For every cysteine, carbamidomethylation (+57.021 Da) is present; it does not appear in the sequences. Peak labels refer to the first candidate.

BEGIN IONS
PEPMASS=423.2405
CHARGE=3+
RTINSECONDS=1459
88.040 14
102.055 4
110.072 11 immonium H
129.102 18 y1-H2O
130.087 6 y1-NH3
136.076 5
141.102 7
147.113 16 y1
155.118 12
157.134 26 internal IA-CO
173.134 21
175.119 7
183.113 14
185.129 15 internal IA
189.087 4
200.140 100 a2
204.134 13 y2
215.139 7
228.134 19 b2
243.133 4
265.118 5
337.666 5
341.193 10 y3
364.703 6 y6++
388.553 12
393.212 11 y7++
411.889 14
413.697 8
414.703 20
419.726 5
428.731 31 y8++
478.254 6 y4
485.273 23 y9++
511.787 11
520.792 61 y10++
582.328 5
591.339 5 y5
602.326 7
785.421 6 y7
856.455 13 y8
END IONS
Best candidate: NIAIAGHLHHGK
Certainty: 99%
Could also be: -
PTMs: none
Elemental formula: C56H90N20O14
Precursor mass error: +4.0 ppm
Matched intensity: 67%
Cleavages seen: 10 of 11
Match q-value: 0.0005
From protein: Eftu-2 (WBGene00278458, A0A2A6BWD8)
Neutral mass: 1266.700 Da

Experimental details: The study covers Caenorhabditis briggsae and Pristionchus pacificus. Conditions of this sample: material: whole animals (gravid adults); genotype: wild type; treatment: IgG control (rabbit IgG); time: adult; extract: immunoprecipitation. Protein digestion was performed with trypsin. The instrument in this experiment was Q Exactive Plus; ions were fragmented by HCD.